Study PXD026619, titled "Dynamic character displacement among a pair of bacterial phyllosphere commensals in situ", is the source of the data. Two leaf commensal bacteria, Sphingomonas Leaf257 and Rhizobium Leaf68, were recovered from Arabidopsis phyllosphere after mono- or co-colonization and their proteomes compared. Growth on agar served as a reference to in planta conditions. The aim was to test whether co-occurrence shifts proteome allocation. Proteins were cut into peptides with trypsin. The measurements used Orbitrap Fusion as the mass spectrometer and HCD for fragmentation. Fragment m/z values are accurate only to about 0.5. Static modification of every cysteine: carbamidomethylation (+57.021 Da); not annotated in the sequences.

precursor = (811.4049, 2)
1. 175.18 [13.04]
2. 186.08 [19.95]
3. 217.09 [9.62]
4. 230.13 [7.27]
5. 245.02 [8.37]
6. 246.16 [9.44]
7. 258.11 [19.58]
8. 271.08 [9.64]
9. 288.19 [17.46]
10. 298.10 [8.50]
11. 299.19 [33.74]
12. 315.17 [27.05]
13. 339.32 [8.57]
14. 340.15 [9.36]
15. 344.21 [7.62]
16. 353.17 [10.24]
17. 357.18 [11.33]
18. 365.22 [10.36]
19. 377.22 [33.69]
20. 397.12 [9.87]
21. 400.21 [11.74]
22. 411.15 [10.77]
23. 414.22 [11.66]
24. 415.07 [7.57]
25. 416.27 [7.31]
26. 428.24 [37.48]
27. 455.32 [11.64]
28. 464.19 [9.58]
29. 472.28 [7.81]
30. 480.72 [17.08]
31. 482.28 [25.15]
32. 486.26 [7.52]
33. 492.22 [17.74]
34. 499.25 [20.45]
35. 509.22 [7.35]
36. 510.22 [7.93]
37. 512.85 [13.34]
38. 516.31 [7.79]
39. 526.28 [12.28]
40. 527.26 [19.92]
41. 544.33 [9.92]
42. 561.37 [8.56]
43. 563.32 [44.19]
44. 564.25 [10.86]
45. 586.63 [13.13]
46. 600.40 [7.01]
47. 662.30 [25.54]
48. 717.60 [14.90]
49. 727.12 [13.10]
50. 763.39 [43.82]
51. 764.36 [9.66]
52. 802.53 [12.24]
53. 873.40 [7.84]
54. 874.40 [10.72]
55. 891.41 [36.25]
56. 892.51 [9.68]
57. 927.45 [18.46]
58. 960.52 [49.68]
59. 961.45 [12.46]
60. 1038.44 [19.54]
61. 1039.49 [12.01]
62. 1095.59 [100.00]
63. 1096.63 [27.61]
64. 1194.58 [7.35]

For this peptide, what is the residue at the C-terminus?
Arginine, symbol R.

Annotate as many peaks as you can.
175.18 = y1, 246.16 = y2, 377.22 = y3, 492.22 = y4, 563.32 = y5, 662.30 = y6, 763.39 = y7, 891.41 = y8, 1038.44 = y9, 1095.59 = y10, 1194.58 = y11, 299.19 = b3, 428.24 = b4, 527.26 = b5, 960.52 = b9, 873.40 = y8-H2O, 874.40 = y8-NH3, 411.15 = b4-NH3, 509.22 = b5-H2O, 510.22 = b5-NH3, 400.21 = a4, 499.25 = a5, 802.53 = prec-H2O++, 564.25 = y5 13C, 764.36 = y7 13C, 892.51 = y8 13C, 961.45 = b9 13C, 1039.49 = y9 13C, 1096.63 = y10 13C

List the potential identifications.
LGQEVGFQTVADMAR [high]

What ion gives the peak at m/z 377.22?
The signal at m/z 377.22 corresponds to y3, namely the last 3 residues (MAR), charge 1+.

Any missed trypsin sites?
Zero missed sites.

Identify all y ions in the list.
y1, y2, y3, y4, y5, y6, y7, y8, y9, y10 and y11.

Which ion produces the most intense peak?
m/z 1095.59 represents y10, namely the last 10 residues (GFQTVADMAR), charge 1+.